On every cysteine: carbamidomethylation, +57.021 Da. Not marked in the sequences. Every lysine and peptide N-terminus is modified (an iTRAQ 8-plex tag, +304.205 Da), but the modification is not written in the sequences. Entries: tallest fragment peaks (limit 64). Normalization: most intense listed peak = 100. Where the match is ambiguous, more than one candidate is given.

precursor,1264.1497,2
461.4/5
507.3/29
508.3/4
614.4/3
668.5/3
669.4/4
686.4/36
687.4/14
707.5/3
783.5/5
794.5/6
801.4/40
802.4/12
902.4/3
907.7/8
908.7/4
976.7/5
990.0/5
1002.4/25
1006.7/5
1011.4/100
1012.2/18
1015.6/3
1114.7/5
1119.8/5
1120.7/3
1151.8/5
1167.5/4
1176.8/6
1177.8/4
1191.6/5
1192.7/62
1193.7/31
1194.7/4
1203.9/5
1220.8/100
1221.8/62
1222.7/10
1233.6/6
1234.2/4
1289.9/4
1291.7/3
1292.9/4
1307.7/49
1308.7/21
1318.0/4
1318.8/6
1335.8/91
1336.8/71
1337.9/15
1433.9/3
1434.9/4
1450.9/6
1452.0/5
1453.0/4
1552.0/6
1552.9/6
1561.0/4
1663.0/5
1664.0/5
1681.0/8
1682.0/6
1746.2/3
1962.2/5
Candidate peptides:
- SDPSRETDDTLVLSFVGQTR - 0.99
Modifications: only the fixed ones
Molecular formula: C100[13C]7H175N30[15N]O39
Calculated mass: 2526.2869 Da
Precursor mass error: -0.8 ppm
Bonds covered: 12 of 19
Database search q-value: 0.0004
Protein match: Damage-specific DNA binding protein 1 (Ddb1, A0ABK0LHY0)
Residues: 427-446
Measured neutral mass: 2526.285 Da
Ion assignments:
ion	m/z
y4	461.4
b2	507.3
b2 M+1	508.3
y12^2	668.5
y6	707.5
y7	794.5
y8	907.7
y8 M+1	908.7
b6	976.7
y9	1006.7
y18^2	1011.4
y10	1119.8
y10 M+1	1120.7
b8	1192.7
b8 M+1	1193.7
y11	1220.8
y11 M+1	1221.8
b9	1307.7
b9 M+1	1308.7
y12-NH3	1318.8
y12	1335.8
y12 M+1	1336.8
y13	1450.9
y13 M+1	1452.0
y14	1552.0
y14 M+1	1552.9
y15-H2O	1663.0
y15	1681.0
y15 M+1	1682.0

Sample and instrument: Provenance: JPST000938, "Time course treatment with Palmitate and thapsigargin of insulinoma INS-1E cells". The sample is from Rattus rattus. The protease used was trypsin. Acquisition details: instrument LTQ Orbitrap Velos, fragmentation CID. Fragment m/z values are accurate only to about 0.5.